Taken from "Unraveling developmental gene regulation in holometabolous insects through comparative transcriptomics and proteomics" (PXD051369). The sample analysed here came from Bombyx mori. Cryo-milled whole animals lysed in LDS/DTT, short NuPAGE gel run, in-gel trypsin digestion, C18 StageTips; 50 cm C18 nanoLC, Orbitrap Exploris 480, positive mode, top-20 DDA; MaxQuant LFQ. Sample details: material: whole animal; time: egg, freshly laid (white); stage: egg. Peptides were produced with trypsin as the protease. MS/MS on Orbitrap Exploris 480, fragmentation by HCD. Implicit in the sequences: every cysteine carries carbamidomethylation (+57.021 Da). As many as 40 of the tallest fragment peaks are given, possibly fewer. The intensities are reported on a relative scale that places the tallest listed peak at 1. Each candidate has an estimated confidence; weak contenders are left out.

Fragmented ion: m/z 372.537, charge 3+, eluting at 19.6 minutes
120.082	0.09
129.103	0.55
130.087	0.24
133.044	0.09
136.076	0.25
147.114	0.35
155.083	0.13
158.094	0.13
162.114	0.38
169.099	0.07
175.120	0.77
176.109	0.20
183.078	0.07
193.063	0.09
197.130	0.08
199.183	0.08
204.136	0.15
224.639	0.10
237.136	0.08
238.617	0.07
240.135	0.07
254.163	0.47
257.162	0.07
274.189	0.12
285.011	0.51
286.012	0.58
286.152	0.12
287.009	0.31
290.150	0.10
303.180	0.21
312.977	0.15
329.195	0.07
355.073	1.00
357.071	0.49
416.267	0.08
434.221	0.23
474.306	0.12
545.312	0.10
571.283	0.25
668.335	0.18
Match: RPPPPHMQR
Match probability: 99%
Molecular formula: C48H78N18O11S; Explained intensity: 30%; From protein: Nuclear pore complex protein Nup154 (A0A8R2LXZ4); Stretches of unproven order: R1-P2
Fragment matches: 175.120 (y1) | 254.163 (b2) | 571.283 (y4) | 434.221 (y3) | 303.180 (y2) | 176.109 (b3++) | 668.335 (y5) | 158.094 (y1-NH3) | 286.152 (y2-NH3) | 224.639 (b4++) | 237.136 (b2-NH3)